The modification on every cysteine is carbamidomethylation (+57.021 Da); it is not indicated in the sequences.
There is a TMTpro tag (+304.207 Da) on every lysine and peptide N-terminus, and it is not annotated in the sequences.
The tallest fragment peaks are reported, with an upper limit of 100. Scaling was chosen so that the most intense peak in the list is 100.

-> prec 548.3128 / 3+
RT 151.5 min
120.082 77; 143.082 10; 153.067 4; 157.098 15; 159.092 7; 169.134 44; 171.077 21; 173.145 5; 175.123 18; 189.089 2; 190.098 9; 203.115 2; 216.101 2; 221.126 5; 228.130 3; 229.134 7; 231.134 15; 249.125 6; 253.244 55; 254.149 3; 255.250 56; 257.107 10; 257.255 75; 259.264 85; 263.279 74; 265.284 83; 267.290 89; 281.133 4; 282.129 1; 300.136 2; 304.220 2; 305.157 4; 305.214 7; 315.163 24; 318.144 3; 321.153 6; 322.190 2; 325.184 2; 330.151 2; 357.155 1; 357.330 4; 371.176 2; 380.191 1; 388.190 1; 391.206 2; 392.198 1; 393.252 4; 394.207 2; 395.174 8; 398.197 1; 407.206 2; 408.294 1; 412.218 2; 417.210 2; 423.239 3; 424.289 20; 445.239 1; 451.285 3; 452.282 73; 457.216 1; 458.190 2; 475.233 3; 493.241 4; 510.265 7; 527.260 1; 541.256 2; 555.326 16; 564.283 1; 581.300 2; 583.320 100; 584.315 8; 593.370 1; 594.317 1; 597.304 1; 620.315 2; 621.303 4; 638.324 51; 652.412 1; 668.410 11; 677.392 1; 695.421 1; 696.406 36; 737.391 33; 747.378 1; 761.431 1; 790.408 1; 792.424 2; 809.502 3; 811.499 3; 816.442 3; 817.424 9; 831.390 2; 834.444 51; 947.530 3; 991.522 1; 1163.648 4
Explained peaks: 322.19 -> y(2) +FR | 423.24 -> y(3) +T | 510.27 -> y(4) +S | 581.30 -> y(5) +A | 638.32 -> y(6) +G | 737.39 -> y(7) +V | 834.44 -> y(8) +P | 947.53 -> y(9) +L | 452.28 -> b(1) +F | 583.32 -> b(2) +M | 696.41 -> b(3) +I | 305.16 -> y(2)-NH3 | 203.12 -> y(3)-H2O++ | 493.24 -> y(4)-NH3 | 564.28 -> y(5)-NH3 | 620.32 -> y(6)-H2O | 621.30 -> y(6)-NH3 | 816.44 -> y(8)-H2O | 817.42 -> y(8)-NH3 | 424.29 -> a(1) | 555.33 -> a(2) | 668.41 -> a(3) | 254.15 -> int. PVG | 315.16 -> int. VGAS | 325.18 -> int. PVGA | 412.22 -> int. PVGAS | 120.08 -> Imm-F | 305.21 -> tag ion
Best match: FMILPVGASTFR
Probability: 99%
Lower-ranked matches: none found
Precursor error: -4.3 ppm
Share of listed intensity explained: 41%
Backbone bonds with an ion: 10 of 11
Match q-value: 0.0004
Measured neutral mass: 1641.917 Da

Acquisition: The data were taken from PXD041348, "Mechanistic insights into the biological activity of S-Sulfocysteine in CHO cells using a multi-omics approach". Sample source (organism): Cricetulus griseus. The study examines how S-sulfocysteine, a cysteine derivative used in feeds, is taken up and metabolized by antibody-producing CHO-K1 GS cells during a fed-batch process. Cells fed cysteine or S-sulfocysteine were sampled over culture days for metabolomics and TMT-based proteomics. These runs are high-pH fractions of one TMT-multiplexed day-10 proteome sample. Sample details: run type: fraction series; strain: CHO-K1 GS; material: cells; extract: tryptic peptides, high pH reversed-phase fraction; fraction: fraction 4. Digestion was done with trypsin. MS used: timsTOF Pro.